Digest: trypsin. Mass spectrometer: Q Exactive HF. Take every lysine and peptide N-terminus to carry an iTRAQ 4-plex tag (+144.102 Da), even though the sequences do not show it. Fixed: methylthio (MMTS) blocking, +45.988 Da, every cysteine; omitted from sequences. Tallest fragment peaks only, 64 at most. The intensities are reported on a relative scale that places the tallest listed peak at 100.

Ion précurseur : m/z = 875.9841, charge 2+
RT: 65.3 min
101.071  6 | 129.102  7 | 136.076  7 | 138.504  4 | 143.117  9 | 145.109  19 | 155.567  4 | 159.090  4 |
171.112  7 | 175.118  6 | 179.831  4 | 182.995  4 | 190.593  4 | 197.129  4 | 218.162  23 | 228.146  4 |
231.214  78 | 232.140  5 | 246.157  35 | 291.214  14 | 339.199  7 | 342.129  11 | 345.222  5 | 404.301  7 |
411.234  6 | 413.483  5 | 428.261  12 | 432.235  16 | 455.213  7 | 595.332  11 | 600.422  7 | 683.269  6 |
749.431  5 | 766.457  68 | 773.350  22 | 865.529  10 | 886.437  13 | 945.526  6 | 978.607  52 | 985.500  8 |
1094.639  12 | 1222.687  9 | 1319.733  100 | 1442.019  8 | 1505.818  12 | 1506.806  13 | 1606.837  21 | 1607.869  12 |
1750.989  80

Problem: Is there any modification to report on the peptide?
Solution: Nope.

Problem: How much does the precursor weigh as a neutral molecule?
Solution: By the relation M = (m/z − 1.00728) × 2, M is 1749.954 Da.

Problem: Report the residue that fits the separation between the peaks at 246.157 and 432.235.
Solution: The spacing of 186.078 matches tryptophan (W), whose residue mass is 186.079.

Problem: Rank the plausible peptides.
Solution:
1. TWPEDLVPLQPVGR, confident, 99%

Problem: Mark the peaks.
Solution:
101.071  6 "immonium Q" | 129.102  7 "?" | 136.076  7 "?" | 138.504  4 "?" | 143.117  9 "?" | 145.109  19 "tag ion" | 155.567  4 "?" | 159.090  4 "immonium W" |
171.112  7 "?" | 175.118  6 "y1+" | 179.831  4 "?" | 182.995  4 "?" | 190.593  4 "?" | 197.129  4 "internal VP" | 218.162  23 "a1+" | 228.146  4 "?" |
231.214  78 "?" | 232.140  5 "y2+" | 246.157  35 "b1+" | 291.214  14 "?" | 339.199  7 "internal PLQ" | 342.129  11 "internal PED" | 345.222  5 "?" | 404.301  7 "?" |
411.234  6 "y4-NH3+" | 413.483  5 "?" | 428.261  12 "y4+" | 432.235  16 "b2+" | 455.213  7 "internal PEDL" | 595.332  11 "?" | 600.422  7 "?" | 683.269  6 "?" |
749.431  5 "y7-NH3+" | 766.457  68 "y7+" | 773.350  22 "b5+" | 865.529  10 "y8+" | 886.437  13 "b6+" | 945.526  6 "?" | 978.607  52 "y9+" | 985.500  8 "b7+" |
1094.639  12 "?" | 1222.687  9 "y11+" | 1319.733  100 "y12+" | 1442.019  8 "?" | 1505.818  12 "y13+" | 1506.806  13 "?" | 1606.837  21 "?" | 1607.869  12 "?" |
1750.989  80 "?"

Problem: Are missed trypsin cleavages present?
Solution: There are none.

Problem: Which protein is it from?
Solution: Catalase (TRITD_6Av1G007920, A0A9R1AVP2, Triticum turgidum), residues 292 to 305; it is shared, with other genes numbering 5.

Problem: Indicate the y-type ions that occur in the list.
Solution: y1, y2, y4, y7, y8, y9, y11, y12 and y13.

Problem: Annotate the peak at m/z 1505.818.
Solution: What appears at m/z 1505.818 is y13+, namely the last 13 residues (WPEDLVPLQPVGR), charge 1+.